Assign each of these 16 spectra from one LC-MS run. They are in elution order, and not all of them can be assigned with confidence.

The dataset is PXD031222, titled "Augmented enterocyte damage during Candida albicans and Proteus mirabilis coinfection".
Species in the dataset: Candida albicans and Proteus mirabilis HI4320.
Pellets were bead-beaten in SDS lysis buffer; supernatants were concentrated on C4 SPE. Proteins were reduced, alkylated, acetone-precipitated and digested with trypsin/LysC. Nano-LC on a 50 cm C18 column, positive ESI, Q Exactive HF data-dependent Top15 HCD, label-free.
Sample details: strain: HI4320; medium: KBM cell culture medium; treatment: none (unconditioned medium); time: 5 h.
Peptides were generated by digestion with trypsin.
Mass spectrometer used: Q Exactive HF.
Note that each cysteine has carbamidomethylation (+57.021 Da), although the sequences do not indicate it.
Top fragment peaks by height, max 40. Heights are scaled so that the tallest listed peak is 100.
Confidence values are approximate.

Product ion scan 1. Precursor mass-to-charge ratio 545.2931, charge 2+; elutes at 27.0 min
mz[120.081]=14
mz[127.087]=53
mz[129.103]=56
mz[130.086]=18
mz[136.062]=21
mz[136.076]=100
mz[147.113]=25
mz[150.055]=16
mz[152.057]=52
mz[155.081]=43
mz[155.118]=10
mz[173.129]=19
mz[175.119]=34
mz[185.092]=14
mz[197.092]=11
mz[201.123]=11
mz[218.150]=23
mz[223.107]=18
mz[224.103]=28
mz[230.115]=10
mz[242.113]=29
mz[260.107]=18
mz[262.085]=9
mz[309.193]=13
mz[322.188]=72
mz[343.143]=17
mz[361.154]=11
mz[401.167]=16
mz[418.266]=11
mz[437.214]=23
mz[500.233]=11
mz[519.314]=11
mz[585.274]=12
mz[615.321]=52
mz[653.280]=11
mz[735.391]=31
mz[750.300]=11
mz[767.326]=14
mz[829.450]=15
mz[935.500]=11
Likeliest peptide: GPSISETTVAK, probability 99%
Formula: C46H80N12O18 | Stretches of unproven order: G1-P2, S5-E6, T8-V9
Annotation:
127.087: a2
129.103: y1-H2O
130.086: y1-NH3
147.113: y1
155.081: b2
201.123: y2-NH3
218.150: y2
224.103: b3-H2O
242.113: b3
418.266: y4
519.314: y5
735.391: y7
935.500: y9

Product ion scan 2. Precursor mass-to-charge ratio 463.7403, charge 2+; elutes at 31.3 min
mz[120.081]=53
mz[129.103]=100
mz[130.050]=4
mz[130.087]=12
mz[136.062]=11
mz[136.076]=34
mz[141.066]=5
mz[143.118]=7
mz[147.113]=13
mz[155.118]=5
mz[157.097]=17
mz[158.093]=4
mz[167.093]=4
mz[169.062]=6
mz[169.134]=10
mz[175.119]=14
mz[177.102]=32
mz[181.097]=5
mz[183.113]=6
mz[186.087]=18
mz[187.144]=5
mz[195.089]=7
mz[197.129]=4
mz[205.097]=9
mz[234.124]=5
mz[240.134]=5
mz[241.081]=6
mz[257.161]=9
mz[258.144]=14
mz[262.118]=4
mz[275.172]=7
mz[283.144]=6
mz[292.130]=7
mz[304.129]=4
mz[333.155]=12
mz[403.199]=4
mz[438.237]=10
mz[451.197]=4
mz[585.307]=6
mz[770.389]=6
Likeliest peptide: GVANFYQK, probability 99%
Formula: C43H63N11O12 | Stretches of unproven order: G1-V2, A3-N4
Annotation:
120.081: immonium F
129.103: a2
130.087: y1-NH3
136.076: immonium Y
147.113: y1
157.097: b2
158.093: int(AN-CO)
186.087: int(AN)
234.124: int(NF-CO)
257.161: y2-H2O
258.144: y2-NH3
262.118: int(NF)
275.172: y2
292.130: int(YQ)
333.155: int(ANF)
438.237: y3
585.307: y4
770.389: y6

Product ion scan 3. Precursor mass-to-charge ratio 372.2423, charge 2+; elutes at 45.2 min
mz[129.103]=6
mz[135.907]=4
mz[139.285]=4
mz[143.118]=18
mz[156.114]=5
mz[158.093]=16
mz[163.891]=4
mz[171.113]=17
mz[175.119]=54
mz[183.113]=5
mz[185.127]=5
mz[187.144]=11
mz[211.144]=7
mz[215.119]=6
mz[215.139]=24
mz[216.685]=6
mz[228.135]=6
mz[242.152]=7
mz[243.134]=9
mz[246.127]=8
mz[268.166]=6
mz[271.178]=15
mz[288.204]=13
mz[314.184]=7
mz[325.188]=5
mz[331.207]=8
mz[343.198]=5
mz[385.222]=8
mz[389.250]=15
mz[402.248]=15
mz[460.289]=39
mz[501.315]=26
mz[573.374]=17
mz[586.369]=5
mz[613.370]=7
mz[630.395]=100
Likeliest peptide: IGLATLR, probability 99%
Formula: C33H62N10O9 | Stretches of unproven order: none
Annotation:
143.118: a2
158.093: y1-NH3
171.113: b2
175.119: y1
185.127: int(LA)
187.144: int(TL-CO)
215.139: int(TL)
242.152: int(GLA)
271.178: y2-NH3
288.204: y2
343.198: int(GLAT)
389.250: y3
460.289: y4
573.374: y5
613.370: y6-NH3
630.395: y6

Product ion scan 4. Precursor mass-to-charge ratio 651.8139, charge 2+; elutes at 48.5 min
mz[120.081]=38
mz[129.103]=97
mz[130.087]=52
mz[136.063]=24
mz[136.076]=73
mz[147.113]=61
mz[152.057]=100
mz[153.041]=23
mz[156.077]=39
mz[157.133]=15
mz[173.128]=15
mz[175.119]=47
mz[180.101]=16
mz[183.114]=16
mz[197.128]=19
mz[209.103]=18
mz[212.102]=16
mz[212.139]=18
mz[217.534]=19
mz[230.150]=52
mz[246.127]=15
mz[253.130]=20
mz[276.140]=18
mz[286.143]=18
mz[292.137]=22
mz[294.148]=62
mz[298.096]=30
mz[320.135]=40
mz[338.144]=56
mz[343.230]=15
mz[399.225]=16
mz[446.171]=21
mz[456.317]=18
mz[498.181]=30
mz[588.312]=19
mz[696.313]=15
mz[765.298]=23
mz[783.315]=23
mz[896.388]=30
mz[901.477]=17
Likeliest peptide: EAHCIGDLLM(ox)K, probability 99%
Formula: C54H91N15O18S2 | Stretches of unproven order: E1-H3, I5-D7
Annotation:
129.103: y1-H2O
130.087: y1-NH3
147.113: y1
230.150: y2-CH4SO
276.140: y2-H2O
294.148: y2
320.135: b3-H2O
338.144: b3
399.225: int(IGDL)
446.171: int(CIGD)
456.317: y4-CH4SO
498.181: b4
765.298: b7-H2O
783.315: b7
896.388: b8
901.477: y8-CH4SO

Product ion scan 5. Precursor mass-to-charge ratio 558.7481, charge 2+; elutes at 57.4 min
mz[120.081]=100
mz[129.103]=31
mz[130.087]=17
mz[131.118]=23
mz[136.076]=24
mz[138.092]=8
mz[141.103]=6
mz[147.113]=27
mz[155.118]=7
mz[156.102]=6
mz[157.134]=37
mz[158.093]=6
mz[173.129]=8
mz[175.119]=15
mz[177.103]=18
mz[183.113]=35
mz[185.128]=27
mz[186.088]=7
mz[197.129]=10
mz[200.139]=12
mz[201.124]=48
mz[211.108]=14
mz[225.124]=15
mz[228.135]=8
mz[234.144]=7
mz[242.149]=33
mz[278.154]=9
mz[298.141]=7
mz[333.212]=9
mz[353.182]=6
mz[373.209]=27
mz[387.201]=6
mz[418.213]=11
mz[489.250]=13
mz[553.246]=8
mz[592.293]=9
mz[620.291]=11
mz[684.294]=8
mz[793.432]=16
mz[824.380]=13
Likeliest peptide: EVGFMAGM(ox)MK, probability 75% or EVGFM(ox)AGMMK, probability 10%
The peaks do not settle the modification site.
Annotation for the first candidate:
120.081: immonium F
129.103: y1-H2O
130.087: y1-NH3
147.113: y1
201.124: a2
211.108: b2-H2O
278.154: y2
418.213: y4-CH4SO
489.250: y5-CH4SO
553.246: y5
620.291: y6-CH4SO
684.294: y6
824.380: y8-CH4SO

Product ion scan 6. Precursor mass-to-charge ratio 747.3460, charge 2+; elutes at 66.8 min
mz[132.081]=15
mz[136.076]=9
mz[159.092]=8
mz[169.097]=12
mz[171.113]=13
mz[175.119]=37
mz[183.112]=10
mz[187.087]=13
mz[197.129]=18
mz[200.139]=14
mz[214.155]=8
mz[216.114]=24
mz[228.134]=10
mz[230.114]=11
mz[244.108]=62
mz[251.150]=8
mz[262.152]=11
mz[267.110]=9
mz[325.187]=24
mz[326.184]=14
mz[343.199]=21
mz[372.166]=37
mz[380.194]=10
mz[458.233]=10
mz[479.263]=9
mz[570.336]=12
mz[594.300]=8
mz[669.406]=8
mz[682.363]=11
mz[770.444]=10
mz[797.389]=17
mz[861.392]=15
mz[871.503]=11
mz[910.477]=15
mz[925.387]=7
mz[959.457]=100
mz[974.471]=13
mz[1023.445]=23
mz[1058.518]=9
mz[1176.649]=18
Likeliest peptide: GWQVPAYSM(ox)PADR, probability 90%
Formula: C66H96N18O20S | Stretches of unproven order: G1-W2, V4-M9, P10-D12
Annotation:
136.076: immonium Y
159.092: immonium W
175.119: y1
216.114: a2
244.108: b2
325.187: int(QVP)
372.166: b3
458.233: y4
959.457: y9-CH4SO
1058.518: y10-CH4SO
Likely also present: IGAGSVVLHEVPAHTTVAGVPAR/3 at m/z 746.75, with b2 171.113, y6 570.336, y7 669.406, y9 871.503, y12 1176.649

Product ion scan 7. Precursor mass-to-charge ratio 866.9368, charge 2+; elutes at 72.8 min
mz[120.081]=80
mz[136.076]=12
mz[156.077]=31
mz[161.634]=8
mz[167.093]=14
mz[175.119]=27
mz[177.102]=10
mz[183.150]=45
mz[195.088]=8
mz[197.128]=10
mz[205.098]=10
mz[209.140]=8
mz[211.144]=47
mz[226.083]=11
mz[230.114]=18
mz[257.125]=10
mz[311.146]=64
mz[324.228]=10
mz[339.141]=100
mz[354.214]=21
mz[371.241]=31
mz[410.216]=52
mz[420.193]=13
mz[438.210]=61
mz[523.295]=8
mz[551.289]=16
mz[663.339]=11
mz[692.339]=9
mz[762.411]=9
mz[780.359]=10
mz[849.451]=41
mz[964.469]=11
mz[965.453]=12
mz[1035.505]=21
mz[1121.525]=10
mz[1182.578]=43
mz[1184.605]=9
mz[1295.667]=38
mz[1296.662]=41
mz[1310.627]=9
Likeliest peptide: SGGHVLFADSVYEPVR, probability 99%
Formula: C78H117N21O24 | Stretches of unproven order: S1-H4, Y12-E13, P14-V15
Annotation:
120.081: immonium F
136.076: immonium Y
167.093: int(GH-CO)
175.119: y1
195.088: int(GH)
197.128: int(PV)
311.146: a4
339.141: b4
354.214: y3-NH3
371.241: y3
410.216: a5
420.193: b5-H2O
438.210: b5
523.295: a6
551.289: b6
663.339: y5
762.411: y6
849.451: y7
964.469: y8
1035.505: y9
1182.578: y10
1295.667: y11
1296.662: y11 M+1

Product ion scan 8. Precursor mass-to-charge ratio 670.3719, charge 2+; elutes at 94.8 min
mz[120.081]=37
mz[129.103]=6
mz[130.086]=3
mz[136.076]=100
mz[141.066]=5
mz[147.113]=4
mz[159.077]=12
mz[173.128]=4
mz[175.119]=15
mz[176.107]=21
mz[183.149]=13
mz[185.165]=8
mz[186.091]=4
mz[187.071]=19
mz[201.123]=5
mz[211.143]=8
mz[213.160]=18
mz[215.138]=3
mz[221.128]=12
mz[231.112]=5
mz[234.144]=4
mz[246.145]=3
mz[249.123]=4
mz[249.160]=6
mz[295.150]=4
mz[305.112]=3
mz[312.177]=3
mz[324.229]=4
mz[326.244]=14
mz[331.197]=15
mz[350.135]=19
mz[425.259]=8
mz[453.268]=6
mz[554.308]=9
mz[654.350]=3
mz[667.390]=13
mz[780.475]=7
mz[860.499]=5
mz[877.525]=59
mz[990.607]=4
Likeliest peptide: GEYLPLIELHR, probability 99%
Formula: C62H98N16O17 | Stretches of unproven order: G1-E2
Annotation:
136.076: immonium Y
159.077: a2
175.119: y1
183.149: int(LP-CO)
187.071: b2
211.143: int(LP)
295.150: y2-NH3
312.177: y2
324.229: int(LPL)
350.135: b3
425.259: y3
453.268: int(PLIE)
554.308: y4
667.390: y5
780.475: y6
860.499: y7-NH3
877.525: y7
990.607: y8

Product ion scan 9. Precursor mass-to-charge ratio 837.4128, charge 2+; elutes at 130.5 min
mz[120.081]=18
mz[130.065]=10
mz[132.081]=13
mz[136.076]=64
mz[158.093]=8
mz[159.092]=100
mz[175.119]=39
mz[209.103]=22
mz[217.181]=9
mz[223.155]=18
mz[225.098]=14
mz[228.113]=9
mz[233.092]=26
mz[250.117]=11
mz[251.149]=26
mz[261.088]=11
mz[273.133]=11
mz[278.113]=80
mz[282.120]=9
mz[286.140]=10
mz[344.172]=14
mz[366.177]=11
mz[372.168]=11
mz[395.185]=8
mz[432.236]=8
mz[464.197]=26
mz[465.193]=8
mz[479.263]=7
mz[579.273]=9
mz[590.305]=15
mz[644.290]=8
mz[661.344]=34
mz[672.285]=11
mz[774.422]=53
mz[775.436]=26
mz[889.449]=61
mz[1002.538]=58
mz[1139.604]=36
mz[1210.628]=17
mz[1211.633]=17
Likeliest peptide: YNWAHLDIAGTAWR, probability 99%
Formula: C78H108N22O20 | Stretches of unproven order: Y1-N2, G10-T11, A12-W13
Annotation:
136.076: immonium Y
158.093: y1-NH3
159.092: immonium W
175.119: y1
209.103: int(AH)
223.155: int(HL-CO)
250.117: a2
251.149: int(HL)
261.088: b2-NH3
278.113: b2
344.172: y2-NH3
366.177: int(HLD)
372.168: int(NWA)
395.185: int(WAH)
432.236: y3
464.197: b3
479.263: int(HLDI)
590.305: y5
644.290: a5
661.344: y6
672.285: b5
774.422: y7
889.449: y8
1002.538: y9
1139.604: y10
1210.628: y11
1211.633: y11 M+1

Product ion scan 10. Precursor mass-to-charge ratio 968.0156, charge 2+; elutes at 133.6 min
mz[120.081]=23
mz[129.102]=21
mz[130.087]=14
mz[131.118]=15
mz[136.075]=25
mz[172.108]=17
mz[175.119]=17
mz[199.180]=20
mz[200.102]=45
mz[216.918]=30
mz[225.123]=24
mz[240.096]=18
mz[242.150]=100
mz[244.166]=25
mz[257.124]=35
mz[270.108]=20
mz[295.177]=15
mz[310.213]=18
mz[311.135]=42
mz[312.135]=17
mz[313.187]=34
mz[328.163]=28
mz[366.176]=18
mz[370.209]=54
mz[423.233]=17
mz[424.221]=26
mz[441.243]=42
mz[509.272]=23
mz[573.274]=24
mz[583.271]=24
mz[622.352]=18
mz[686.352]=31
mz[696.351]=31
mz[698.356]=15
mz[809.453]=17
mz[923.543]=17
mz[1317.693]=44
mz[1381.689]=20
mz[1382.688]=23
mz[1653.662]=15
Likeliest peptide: IQQALPSM(ox)GALILSDYAK, probability 90%
Formula: C86H143N21O27S | Stretches of unproven order: I1-Q2, P6-L11, S14-K18
Annotation:
129.102: y1-H2O
130.087: y1-NH3
136.075: immonium Y
225.123: b2-NH3
242.150: b2
313.187: int(QAL)
328.163: int(QQA)
370.209: b3
423.233: b4-H2O
424.221: b4-NH3
441.243: b4
583.271: y5
696.351: y6
809.453: y7
1381.689: y13
1382.688: y13 M+1

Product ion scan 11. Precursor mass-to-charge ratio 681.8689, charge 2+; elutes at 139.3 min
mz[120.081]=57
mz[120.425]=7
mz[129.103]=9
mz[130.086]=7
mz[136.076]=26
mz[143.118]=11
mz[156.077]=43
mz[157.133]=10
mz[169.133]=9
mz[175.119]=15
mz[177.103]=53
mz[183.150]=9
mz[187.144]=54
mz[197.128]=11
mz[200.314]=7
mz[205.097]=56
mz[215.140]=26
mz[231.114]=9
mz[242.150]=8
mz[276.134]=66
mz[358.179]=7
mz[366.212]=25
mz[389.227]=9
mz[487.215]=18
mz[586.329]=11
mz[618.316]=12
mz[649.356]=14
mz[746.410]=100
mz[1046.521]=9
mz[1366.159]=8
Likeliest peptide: GFALIDPPYELK, probability 90%
Formula: C66H99N13O18 | Stretches of unproven order: G1-F2, L4-D6, P8-K12
Annotation:
120.081: immonium F
129.103: y1-H2O
130.086: y1-NH3
136.076: immonium Y
177.103: a2
205.097: b2
276.134: b3
358.179: int(PPY)
649.356: y5
746.410: y6

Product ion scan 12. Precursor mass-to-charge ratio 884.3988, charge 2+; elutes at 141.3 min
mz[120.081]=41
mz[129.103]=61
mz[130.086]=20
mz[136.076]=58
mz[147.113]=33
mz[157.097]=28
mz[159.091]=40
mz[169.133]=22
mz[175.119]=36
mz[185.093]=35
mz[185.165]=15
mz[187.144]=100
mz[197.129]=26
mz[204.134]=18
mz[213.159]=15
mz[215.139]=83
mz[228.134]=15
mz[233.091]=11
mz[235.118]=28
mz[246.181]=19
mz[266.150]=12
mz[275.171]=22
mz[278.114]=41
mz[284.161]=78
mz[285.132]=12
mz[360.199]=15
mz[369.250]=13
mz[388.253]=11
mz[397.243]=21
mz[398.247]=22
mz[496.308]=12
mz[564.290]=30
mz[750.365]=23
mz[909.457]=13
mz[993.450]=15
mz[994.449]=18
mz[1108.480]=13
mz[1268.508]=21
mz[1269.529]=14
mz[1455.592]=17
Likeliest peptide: TLVWCDNEWGFANR, probability 99%
Formula: C79H110N22O23S | Stretches of unproven order: T1-L2, V3-W4, N7-E8, G10-F11, A12-N13
Annotation:
120.081: immonium F
159.091: immonium W
175.119: y1
187.144: a2
197.129: b2-H2O
215.139: b2
360.199: y3
564.290: y5
750.365: y6
993.450: y8
994.449: y8 M+1
1108.480: y9
1268.508: y10

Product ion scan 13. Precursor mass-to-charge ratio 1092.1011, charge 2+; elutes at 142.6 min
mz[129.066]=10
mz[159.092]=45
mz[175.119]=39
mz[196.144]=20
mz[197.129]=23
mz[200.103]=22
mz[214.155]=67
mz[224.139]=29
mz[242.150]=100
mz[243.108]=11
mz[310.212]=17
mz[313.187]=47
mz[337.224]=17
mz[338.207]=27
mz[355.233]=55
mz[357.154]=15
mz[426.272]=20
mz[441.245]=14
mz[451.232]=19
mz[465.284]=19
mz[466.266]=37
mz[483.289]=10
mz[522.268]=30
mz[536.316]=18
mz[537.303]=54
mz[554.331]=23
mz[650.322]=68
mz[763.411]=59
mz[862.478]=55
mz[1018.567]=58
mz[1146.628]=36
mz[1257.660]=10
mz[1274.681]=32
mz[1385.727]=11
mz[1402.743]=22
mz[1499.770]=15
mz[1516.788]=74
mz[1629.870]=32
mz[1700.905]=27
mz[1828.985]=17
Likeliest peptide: QLIQAINQQQGVVLGAAFER, probability 99%
Formula: C96H159N29O29 | Stretches of unproven order: Q1-L2, G11-V12, G15-A16, F18-E19
Annotation:
129.066: int(GA)
175.119: y1
200.103: int(QA)
214.155: a2
224.139: b2-H2O
242.150: b2
243.108: int(NQ)
313.187: int(IQA)
337.224: b3-H2O
338.207: b3-NH3
355.233: b3
426.272: int(LIQA)
451.232: y3
465.284: b4-H2O
466.266: b4-NH3
483.289: b4
522.268: y4
536.316: b5-H2O
537.303: b5-NH3
554.331: b5
650.322: y6
763.411: y7
862.478: y8
1018.567: y10
1146.628: y11
1257.660: y12-NH3
1274.681: y12
1385.727: y13-NH3
1402.743: y13
1499.770: y14-NH3
1516.788: y14
1629.870: y15
1700.905: y16

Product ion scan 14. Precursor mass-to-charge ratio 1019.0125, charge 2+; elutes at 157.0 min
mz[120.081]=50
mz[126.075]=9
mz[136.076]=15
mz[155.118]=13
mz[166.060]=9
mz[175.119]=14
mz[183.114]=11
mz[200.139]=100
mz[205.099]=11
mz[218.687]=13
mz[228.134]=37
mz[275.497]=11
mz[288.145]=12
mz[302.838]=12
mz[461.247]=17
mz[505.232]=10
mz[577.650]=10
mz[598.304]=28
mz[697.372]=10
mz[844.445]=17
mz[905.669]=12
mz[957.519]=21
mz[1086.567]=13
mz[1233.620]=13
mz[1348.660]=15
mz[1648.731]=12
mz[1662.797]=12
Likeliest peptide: NIFGSGIDFELFVHTGAGR, probability 99%
Formula: C93H137N25O27 | Stretches of unproven order: N1-I2, G4-I7, T15-G18
Annotation:
120.081: immonium F
175.119: y1
200.139: a2
228.134: b2
461.247: y5
598.304: y6
697.372: y7
844.445: y8
957.519: y9
1086.567: y10
1233.620: y11
1348.660: y12
1662.797: y16

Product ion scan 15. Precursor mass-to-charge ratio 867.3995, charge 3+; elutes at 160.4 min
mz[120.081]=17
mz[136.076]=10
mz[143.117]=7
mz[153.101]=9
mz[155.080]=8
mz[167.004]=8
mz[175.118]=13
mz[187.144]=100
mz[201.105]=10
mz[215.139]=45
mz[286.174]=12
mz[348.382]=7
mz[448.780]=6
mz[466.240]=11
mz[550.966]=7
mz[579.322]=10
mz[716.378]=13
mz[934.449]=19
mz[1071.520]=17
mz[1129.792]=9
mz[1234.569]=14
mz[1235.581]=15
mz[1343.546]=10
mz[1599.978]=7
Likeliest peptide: TLATEMADEFSAVYHSMHIGAYR, probability 90%
Formula: C114H170N30O36S2 | Stretches of unproven order: T1-L2, T4-V13, S16-M17, G20-Y22
Annotation:
120.081: immonium F
136.076: immonium Y
175.118: y1
187.144: a2
215.139: b2
286.174: b3
466.240: y4
579.322: y5
716.378: y6
934.449: y8
1071.520: y9
1234.569: y10
1235.581: y10 M+1

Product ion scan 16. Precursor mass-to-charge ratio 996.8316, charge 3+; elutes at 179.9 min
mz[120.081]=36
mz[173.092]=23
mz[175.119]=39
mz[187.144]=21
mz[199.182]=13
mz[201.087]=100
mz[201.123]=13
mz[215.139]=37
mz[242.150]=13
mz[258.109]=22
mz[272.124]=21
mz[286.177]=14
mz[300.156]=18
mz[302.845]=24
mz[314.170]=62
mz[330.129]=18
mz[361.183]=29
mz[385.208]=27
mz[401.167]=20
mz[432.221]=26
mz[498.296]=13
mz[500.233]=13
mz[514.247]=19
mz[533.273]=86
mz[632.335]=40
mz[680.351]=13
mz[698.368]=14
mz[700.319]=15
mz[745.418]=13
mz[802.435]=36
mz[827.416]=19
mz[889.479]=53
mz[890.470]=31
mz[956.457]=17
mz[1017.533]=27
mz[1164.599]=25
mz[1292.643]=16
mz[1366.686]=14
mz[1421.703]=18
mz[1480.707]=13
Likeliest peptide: AEIIAEAEAEVAEIQEQFQSGLVTAGER, probability 98%
Formula: C128H206N34O48 | Stretches of unproven order: A1-E2, I4-A5, E6-A7, A9-Q15, G26-E27
Annotation:
120.081: immonium F
173.092: a2
175.119: y1
201.087: b2
201.123: int(VT)
242.150: int(IQ)
258.109: int(QE)
272.124: int(AEA)
286.177: a3
300.156: int(AEV)
314.170: b3
330.129: int(EAE)
361.183: y3
385.208: int(IAEA)
401.167: int(AEAE)
432.221: y4
498.296: b5
500.233: int(EIQE)
533.273: y5
632.335: y6
680.351: b7-H2O
698.368: b7
745.418: y7
802.435: y8
827.416: b8
889.479: y9
1017.533: y10
1164.599: y11
1292.643: y12
1421.703: y13